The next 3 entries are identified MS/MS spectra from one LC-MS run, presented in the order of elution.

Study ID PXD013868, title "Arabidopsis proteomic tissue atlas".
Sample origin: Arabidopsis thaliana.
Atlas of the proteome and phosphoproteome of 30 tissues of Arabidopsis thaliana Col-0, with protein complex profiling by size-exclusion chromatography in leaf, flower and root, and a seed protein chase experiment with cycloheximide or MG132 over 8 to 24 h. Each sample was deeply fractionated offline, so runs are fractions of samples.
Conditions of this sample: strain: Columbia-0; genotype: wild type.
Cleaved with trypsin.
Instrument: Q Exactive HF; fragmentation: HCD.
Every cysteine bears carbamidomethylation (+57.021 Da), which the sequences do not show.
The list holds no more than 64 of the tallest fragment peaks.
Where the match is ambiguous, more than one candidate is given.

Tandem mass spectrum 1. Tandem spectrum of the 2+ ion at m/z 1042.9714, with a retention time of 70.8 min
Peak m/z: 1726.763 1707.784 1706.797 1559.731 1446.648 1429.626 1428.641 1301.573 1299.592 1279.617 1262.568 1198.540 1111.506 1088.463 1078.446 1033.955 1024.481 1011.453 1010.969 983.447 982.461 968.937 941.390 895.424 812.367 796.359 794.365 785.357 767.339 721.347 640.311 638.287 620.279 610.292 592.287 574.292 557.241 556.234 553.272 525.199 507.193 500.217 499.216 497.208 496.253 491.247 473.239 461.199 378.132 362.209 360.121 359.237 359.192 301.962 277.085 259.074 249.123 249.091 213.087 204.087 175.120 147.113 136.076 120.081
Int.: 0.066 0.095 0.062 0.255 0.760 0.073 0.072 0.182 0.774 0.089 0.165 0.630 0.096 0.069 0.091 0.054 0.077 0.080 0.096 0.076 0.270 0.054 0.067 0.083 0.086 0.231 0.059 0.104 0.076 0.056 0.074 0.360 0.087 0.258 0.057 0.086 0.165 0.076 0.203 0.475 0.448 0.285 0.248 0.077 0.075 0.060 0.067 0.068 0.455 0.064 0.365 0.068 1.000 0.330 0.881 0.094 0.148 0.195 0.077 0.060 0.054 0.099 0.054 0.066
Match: M[Oxidation]ETFLFTSESVNEGHPDK as its M+1 isotope - 99%
Matched peaks: 147.113 = y1 +K; 359.192 = y3 +PD; 496.253 = y4 +H; 553.272 = y5 +G; 796.359 = y7 +NE; 895.424 = y8 +V; 982.461 = y9 +S; 1111.506 = y10 +E; 1198.540 = y11 +S; 1299.592 = y12 +T; 1446.648 = y13 +F; 1559.731 = y14 +L; 1706.797 = y15 +F; 968.937 = y17^2 +ET; 277.085 = b2 +M[Oxidation]E; 378.132 = b3 +T; 525.199 = b4 +F; 638.287 = b5 +L; 785.357 = b6 +F; 1428.641 = y13-H2O; 1429.626 = y13-NH3; 213.087 = b2-CH4SO; 259.074 = b2-H2O; 360.121 = b3-H2O; 461.199 = b4-CH4SO; 507.193 = b4-H2O; 620.279 = b5-H2O; 767.339 = b6-H2O; 249.091 = a2; 497.208 = a4; 610.292 = a5; 1033.955 = precursor-NH3^2; 249.123 = internal-TF; 362.209 = internal-TFL; 491.247 = internal-ETFL; 120.081 = imm. F

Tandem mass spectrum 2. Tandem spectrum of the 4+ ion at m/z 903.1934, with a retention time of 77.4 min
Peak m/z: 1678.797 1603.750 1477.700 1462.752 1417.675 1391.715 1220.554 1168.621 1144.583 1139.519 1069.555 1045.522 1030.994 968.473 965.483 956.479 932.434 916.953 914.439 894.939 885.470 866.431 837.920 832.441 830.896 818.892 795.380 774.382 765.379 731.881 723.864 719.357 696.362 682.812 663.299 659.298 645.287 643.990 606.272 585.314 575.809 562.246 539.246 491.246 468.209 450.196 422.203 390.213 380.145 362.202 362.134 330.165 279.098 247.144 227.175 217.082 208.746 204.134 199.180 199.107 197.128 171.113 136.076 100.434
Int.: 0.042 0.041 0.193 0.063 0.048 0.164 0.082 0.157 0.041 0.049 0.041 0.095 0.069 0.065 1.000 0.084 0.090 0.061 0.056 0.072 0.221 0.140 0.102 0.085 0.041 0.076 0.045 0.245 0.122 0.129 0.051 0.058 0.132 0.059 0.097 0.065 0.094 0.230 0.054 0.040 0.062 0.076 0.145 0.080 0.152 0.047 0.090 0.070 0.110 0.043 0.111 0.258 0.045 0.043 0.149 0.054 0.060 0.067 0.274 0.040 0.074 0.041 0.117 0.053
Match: LITDNKAEPSVYDTMPTGPDAPPEHVILDENTK as its M+2 isotope - 99%
Matched peaks: 362.202 = y3 +NTK; 491.246 = y4 +E; 606.272 = y5 +D; 719.357 = y6 +L; 832.441 = y7 +I; 1391.715 = y12; 696.362 = y12^2; 1462.752 = y13 +A; 731.881 = y13^2; 837.920 = y15^2 +PD; 866.431 = y16^2 +G; 916.953 = y17^2 +T; 965.483 = y18^2 +P; 643.990 = y18^3; 1030.994 = y19^2 +M; 227.175 = b2 +LI; 885.470 = b8; 1069.555 = b10 +PS; 1168.621 = b11 +V; 723.864 = b13^2 +YD; 774.382 = b14^2 +T; 1678.797 = b15 +M; 956.479 = y18-H2O^2; 1417.675 = y26-H2O^2; 575.809 = b11-H2O^2; 765.379 = b14-H2O^2; 830.896 = b15-H2O^2; 199.180 = a2; 171.113 = internal-PT-CO; 199.107 = internal-PT; 217.082 = internal-TD; 279.098 = internal-YD; 330.165 = internal-ITD; 362.134 = internal-YDT-H2O; 380.145 = internal-YDT; 468.209 = internal-PTGPD; 539.246 = internal-PTGPDA; 663.299 = internal-PSVYDT; 136.076 = imm. Y

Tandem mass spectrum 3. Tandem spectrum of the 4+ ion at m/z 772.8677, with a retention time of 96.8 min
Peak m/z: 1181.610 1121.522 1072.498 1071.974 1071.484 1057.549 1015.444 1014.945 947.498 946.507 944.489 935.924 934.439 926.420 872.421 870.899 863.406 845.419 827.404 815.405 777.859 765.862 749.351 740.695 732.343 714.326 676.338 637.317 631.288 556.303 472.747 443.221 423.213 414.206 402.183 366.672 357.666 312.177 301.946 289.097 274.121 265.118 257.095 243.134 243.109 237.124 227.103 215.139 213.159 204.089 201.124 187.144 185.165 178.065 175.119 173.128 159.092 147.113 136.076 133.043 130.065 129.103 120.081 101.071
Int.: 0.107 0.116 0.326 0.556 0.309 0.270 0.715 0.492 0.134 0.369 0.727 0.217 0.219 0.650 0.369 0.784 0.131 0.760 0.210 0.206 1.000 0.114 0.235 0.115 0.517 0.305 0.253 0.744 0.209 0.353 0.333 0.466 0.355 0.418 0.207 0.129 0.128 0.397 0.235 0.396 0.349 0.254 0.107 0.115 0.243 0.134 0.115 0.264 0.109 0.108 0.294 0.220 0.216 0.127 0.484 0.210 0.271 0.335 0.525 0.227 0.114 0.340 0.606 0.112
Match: CKDVGATLVICQWGFDDEANHLLMHR as its M+3 isotope - 85%
Matched peaks: 175.119 = y1 +R; 312.177 = y2 +H; 443.221 = y3 +M; 556.303 = y4 +L; 749.351 = y12^2; 777.859 = y13^2 +G; 870.899 = y14^2 +W; 1014.945 = y16^2 +CQ; 1071.484 = y17^2 +I; 631.288 = b6; 366.672 = b7^2 +T; 845.419 = b8 +L; 423.213 = b8^2; 944.489 = b9 +V; 472.747 = b9^2; 926.420 = y15-NH3^2; 714.326 = b7-H2O; 357.666 = b7-H2O^2; 827.404 = b8-H2O; 414.206 = b8-H2O^2; 133.043 = a1; 185.165 = internal-LV-CO; 187.144 = internal-TL-CO; 213.159 = internal-LV; 215.139 = internal-TL; 274.121 = internal-IC; 289.097 = internal-CQ; 402.183 = internal-ICQ; 101.071 = imm. Q; 120.081 = imm. F; 159.092 = imm. W; 1015.444 = y16^2 isotope